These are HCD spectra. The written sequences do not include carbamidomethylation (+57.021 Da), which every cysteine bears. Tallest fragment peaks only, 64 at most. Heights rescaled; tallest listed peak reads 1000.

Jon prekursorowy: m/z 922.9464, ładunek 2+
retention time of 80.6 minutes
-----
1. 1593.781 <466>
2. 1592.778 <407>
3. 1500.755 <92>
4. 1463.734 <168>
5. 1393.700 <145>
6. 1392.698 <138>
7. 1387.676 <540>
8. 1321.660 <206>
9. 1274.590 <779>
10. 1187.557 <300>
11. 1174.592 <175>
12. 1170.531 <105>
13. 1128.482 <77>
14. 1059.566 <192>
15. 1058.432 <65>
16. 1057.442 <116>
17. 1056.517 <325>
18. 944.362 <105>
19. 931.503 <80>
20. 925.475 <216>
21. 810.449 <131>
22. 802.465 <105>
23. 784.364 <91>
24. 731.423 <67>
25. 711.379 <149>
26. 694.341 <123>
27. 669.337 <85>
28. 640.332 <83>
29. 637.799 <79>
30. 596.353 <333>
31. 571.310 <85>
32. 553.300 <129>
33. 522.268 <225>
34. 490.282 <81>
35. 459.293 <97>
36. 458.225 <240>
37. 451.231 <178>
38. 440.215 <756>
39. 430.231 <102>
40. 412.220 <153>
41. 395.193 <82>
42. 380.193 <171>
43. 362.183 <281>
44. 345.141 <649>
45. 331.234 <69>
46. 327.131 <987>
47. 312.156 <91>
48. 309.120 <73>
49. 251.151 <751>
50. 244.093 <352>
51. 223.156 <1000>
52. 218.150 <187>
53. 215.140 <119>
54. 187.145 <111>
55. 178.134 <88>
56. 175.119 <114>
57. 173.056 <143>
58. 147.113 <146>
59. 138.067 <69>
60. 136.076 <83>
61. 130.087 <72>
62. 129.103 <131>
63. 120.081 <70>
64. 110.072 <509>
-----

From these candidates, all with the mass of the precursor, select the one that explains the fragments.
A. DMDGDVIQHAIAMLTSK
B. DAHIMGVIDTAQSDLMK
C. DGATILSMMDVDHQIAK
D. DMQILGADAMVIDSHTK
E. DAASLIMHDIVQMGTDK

Candidate C: DGATILSMMDVDHQIAK. b and y ions with a match: 1 for A, 2 for B, 20 for C, 2 for D and 9 for E.

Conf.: 99%
Peaks accounted for: b4-H2O 327.131, y11 1274.590, b5-H2O 440.215, b4 345.141, y12 1387.676, immonium H 110.072, b3 244.093, y5 596.353, y9 1056.517, y10 1187.557, b5 458.225, y8 925.475, y2 218.150, y6 711.379, y1 147.113, b2 173.056, y7 810.449, y1-H2O 129.103, b6-H2O 553.300, y12(2+) 694.341, int TI 215.140, int TI-CO 187.145, y10-NH3 1170.531, a5 430.231, y4 459.293, y13 1500.755, b6 571.310, b7-H2O 640.332, y11(2+) 637.799, y1-NH3 130.087, y3 331.234
Another precursor seems to contribute: HIEAAFDQEAAAVLMAR (2+, m/z 921.96): y1 175.119, b2 251.151, b3 380.193, b4 451.231, y4 490.282, b5 522.268, b6 669.337, y7 731.423, b7 784.364, y8 802.465, y9 931.503, y10 1059.566, y11 1174.592, y12 1321.660, y13 1392.698, y14 1463.734, y15 1592.778